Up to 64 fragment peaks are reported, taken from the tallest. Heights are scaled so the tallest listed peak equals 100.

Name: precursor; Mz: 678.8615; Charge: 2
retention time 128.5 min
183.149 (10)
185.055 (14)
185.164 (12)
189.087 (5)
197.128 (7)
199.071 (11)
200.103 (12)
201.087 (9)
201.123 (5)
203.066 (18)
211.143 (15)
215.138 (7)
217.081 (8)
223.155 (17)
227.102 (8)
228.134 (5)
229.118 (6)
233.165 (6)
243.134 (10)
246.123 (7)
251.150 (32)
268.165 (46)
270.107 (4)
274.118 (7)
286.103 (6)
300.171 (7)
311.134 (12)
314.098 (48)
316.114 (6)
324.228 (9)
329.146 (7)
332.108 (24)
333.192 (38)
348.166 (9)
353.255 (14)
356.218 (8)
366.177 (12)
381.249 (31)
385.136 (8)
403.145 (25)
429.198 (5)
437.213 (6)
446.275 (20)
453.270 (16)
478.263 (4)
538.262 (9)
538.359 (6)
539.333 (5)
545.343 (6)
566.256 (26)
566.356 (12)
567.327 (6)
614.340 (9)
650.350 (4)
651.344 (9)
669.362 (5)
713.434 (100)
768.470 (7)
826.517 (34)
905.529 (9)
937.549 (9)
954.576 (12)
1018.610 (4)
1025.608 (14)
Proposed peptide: DSEAQIPAVIWK, probability 0.99
Mods: none; Chemical formula: C62H97N15O19; Backbone bonds with an ion: 8 of 11; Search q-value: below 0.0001; From protein: Exodeoxyribonuclease 7 large subunit (xseA, Q8KBF9); Residues: 49-60; Measured neutral mass: 1355.708 Da; Stretches of unproven order: D1-S2, P7-A8, W11-K12
Marked peaks: 183.149 is int(IP-CO), 185.055 is b2-H2O+, 189.087 is int(SE-CO), 199.071 is int(SE-H2O), 200.103 is int(AQ), 201.087 is int(EA), 203.066 is b2+, 211.143 is int(IP), 217.081 is int(SE), 268.165 is int(PAV), 300.171 is int(IW), 311.134 is int(EAQ-H2O), 314.098 is b3-H2O+, 329.146 is int(EAQ), 332.108 is b3+, 333.192 is y2+, 381.249 is int(IPAV), 385.136 is b4-H2O+, 403.145 is b4+, 446.275 is y3+, 545.343 is y4+, 567.327 is int(PAVIW), 713.434 is y6+, 826.517 is y7+, 937.549 is y8-NH3+, 954.576 is y8+, 1025.608 is y9+

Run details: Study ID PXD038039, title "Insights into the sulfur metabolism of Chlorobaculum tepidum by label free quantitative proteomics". Sample from Chlorobaculum tepidum TLS. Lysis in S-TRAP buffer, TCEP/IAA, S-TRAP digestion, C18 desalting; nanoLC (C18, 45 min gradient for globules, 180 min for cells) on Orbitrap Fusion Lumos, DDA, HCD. The sample: material: whole cell lysate; time: 40 hours post incubation. enzyme=trypsin. Fragmentation mode: HCD.